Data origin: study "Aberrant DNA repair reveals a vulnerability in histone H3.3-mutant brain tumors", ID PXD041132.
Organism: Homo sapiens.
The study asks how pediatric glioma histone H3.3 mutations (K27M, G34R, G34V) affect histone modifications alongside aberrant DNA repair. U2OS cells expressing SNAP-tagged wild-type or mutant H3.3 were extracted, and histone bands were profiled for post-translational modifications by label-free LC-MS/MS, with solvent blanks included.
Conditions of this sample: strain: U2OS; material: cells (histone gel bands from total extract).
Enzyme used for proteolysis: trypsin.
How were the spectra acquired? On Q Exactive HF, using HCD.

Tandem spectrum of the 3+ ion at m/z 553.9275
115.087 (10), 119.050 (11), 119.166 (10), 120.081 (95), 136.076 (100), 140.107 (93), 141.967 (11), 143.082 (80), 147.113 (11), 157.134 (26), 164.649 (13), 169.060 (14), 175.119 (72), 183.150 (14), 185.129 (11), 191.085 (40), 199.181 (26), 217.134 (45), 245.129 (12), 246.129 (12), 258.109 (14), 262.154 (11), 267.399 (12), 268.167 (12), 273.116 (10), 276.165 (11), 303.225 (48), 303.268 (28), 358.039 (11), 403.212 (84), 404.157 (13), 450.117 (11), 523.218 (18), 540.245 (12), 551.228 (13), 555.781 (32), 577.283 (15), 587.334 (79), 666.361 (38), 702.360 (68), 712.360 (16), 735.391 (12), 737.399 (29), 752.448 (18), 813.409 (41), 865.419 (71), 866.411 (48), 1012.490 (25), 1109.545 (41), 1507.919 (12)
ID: SMQGFPFYDK[Propionyl]PMR, probability 90%
Calculated monoisotopic mass: 1658.7585 Da
Precursor mass error: +1.3 ppm
Intensity explained: 50%
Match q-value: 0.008
Source protein: U1 small nuclear ribonucleoprotein A (SNRPA, P09012)
Observed mass: 1658.761 Da
Order not shown by the fragments: S1-G4, P11-M12
Explained peaks:
175.119 → y1
403.212 → y3
587.334 → y4
702.360 → y5
865.419 → y6
1012.490 → y7
1109.545 → y8
404.157 → b4
551.228 → b5
191.085 → a2
217.134 → int. FP-CO
245.129 → int. FP
523.218 → int. PFYD
120.081 → immonium F
136.076 → immonium Y